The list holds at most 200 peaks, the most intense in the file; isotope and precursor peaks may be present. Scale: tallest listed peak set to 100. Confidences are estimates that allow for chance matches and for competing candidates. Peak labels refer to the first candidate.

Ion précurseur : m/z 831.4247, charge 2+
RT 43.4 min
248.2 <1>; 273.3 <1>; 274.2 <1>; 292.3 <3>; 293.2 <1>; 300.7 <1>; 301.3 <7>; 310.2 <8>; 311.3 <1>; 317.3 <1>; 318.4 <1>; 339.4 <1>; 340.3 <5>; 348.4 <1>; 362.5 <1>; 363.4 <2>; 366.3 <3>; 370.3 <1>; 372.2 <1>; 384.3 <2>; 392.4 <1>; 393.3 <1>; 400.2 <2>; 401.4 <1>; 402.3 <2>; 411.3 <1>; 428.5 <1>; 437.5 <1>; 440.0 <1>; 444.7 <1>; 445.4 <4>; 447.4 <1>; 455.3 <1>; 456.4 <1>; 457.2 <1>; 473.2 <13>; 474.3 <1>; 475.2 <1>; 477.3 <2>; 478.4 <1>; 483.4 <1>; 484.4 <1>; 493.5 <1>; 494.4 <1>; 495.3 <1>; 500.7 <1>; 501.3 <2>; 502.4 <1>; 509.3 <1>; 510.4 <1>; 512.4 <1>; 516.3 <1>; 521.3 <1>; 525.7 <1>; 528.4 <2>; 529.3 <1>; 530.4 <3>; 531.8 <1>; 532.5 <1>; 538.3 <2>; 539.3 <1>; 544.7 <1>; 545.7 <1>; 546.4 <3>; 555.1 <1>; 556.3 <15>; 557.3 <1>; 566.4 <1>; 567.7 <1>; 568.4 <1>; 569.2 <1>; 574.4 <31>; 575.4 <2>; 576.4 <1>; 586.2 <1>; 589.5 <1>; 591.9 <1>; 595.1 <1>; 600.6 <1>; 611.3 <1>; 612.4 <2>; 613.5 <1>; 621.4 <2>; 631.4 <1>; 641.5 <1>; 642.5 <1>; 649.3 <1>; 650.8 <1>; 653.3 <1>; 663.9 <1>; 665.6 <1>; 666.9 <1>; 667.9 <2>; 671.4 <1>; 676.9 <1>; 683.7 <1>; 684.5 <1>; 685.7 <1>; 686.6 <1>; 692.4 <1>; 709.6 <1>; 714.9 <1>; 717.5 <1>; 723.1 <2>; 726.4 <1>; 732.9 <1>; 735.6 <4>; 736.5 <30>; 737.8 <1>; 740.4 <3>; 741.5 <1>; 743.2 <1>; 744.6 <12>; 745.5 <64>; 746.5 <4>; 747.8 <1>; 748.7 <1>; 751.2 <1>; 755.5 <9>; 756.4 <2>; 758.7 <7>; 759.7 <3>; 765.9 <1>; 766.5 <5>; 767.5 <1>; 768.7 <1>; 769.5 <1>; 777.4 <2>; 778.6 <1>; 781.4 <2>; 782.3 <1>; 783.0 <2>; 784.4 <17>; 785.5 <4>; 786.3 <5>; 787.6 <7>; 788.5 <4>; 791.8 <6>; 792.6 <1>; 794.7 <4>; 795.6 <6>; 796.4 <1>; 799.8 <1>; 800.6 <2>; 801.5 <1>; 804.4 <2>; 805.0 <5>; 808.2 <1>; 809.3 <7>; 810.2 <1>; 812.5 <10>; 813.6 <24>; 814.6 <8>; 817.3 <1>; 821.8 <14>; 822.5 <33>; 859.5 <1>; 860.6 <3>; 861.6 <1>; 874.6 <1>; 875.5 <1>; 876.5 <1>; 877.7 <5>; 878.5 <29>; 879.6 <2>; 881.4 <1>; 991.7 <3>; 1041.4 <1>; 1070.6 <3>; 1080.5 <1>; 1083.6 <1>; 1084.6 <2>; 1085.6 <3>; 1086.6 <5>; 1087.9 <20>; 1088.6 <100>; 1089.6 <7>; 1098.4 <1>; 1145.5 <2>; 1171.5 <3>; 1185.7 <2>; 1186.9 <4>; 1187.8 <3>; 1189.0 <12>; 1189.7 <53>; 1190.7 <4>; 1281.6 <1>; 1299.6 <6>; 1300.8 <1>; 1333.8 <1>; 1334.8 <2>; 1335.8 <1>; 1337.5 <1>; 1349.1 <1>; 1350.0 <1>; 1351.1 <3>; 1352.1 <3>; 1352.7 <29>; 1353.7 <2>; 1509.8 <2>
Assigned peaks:
363.4 y3 +PLK(+6)
878.5 y8
991.7 y9 +L
1088.6 y10 +P
1189.7 y11 +T
1352.7 y12 +Y
745.5 y13^2+ +H
310.2 b3 +TAH
473.2 b4 +Y
574.4 b5 +T
784.4 b7 +PL
1185.7 b11
1299.6 b12 +N
1509.8 b14 +PL
755.5 b14^2+
736.5 y13-18^2+
292.3 b3-18
556.3 b5-18
766.5 b7-18
445.4 a4
822.5 precursor-18^2+
474.3 b4 iso1
557.3 b5-18 iso1
575.4 b5 iso1
767.5 b7-18 iso1
785.5 b7 iso1
879.6 y8 iso1
1089.6 y10 iso1
1190.7 y11 iso1
1300.8 b12 iso1
1353.7 y12 iso1
Sequence: TAHYTPLPC(cam)GSNPLK(+6) [almost certain, 99%]
Elemental formula: C67[13C]6H114N20O22S | Cleavages seen: 9 of 14 | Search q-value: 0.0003 | Taxon: Mus musculus

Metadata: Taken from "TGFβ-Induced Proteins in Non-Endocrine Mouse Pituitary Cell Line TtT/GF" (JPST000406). Taxonomy: Mus musculus. Recorded for this sample: strain: TtT/GF; material: cultured cells; silac mix: vehicle (light) and SB431542 TGFβ receptor I inhibitor (heavy); fraction: fraction 21. Digestion: trypsin. The spectra were recorded on LTQ Orbitrap. Fragments were measured at unit resolution, so match them within 0.5 m/z.